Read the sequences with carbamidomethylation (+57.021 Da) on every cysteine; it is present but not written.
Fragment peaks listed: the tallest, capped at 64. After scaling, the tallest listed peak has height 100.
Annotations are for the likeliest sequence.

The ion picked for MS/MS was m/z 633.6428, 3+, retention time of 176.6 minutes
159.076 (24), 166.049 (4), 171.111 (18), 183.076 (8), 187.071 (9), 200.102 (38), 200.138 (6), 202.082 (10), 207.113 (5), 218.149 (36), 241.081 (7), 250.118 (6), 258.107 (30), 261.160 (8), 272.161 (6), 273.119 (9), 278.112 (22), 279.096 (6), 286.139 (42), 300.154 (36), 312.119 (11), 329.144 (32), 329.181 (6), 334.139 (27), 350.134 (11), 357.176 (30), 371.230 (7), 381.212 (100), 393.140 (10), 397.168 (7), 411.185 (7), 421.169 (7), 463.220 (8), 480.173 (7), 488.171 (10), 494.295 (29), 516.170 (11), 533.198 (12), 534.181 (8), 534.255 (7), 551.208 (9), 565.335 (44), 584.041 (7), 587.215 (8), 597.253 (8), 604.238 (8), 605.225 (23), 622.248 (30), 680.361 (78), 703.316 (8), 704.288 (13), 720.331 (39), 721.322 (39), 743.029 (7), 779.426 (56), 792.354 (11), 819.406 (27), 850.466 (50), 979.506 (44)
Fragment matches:
* 381.212 = y3
* 680.361 = y6
* 779.426 = y7
* 850.466 = y8
* 565.335 = y5
* 979.506 = y9
* 286.139 = int(DAV)
* 721.322 = b7
* 200.102 = int(AQ)
* 300.154 = int(EAV)
* 218.149 = y2
* 329.144 = int(AQE)
* 258.107 = int(QE)
* 357.176 = int(DAVA)
* 622.248 = b6
* 494.295 = y4
* 159.076 = b2
* 605.225 = b6-NH3
* 278.112 = int(NY)
* 171.111 = int(AV)
* 704.288 = b7-NH3
* 533.198 = b5-H2O
* 350.134 = int(YDA)
* 792.354 = b8
* 393.140 = int(NYD)
* 202.082 = int(SN)
* 551.208 = b5
* 187.071 = int(DA)
* 273.119 = b3
* 534.181 = b5-NH3
* 604.238 = b6-H2O
* 463.220 = int(DAIY)
* 480.173 = int(SNYD)
* 200.138 = y2-H2O
* 250.118 = int(NY-CO)
* 279.096 = int(YD)
Peptide call: ASNYDAVAQEAVDAIYAK [near certain, 99%]
Mods: none
Chemical formula: C83H127N21O30
Precursor mass error: +0.4 ppm
Matched intensity: 80%
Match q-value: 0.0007
Order not shown by the fragments: A1-S2, Y4-D5, A17-K18

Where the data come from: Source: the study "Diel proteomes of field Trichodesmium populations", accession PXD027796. Conditions of this sample: organism: Trichodesmium; material: colonies of mixed morphology; setting: open ocean surface, subtropical Atlantic; extract: SDS protein extract, tryptic digest. Proteolysis: trypsin. Run on Q Exactive HF.